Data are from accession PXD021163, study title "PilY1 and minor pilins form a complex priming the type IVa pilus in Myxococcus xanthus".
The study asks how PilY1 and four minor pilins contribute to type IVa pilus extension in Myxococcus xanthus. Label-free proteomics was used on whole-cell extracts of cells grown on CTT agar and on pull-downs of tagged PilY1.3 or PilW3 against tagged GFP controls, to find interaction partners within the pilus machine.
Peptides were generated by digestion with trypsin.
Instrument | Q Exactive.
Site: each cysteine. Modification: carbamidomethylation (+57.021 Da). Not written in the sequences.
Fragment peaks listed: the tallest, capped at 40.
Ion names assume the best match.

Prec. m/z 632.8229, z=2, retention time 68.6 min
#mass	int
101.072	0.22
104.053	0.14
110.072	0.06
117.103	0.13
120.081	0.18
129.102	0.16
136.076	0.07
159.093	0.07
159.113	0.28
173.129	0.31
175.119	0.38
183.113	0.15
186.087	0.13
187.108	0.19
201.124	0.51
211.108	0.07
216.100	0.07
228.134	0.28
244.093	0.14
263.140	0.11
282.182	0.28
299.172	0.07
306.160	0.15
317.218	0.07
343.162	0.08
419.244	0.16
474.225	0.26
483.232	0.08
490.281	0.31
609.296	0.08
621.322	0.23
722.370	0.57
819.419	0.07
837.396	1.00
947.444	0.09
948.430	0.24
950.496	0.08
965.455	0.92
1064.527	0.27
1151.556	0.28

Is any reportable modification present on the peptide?
Modifications to report: none.

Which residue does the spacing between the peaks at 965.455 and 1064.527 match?
The separation is 99.072, consistent with valine (V) at residue mass 99.068.

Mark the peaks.
y1 = 175.119 | y2 = 306.160 | y3 = 419.244 | y4 = 490.281 | y5 = 621.322 | y6 = 722.370 | y7 = 837.396 | y8 = 965.455 | y8²⁺ = 483.232 | y9 = 1064.527 | y10 = 1151.556 | b2 = 201.124 | y8-H2O = 947.444 | y8-NH3 = 948.430 | y8-H2O²⁺ = 474.225 | b2-H2O = 183.113 | b3-H2O = 282.182 | a2 = 173.129 | int. SV-CO = 159.113 | int. SV = 187.108 | int. QD-CO = 216.100 | int. VQ = 228.134 | int. QD = 244.093 | int. VQD = 343.162 | imm. Q = 101.072 | imm. M = 104.053

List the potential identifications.
LSVQDTMALMR
Confidence: near certain

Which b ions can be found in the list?
b2.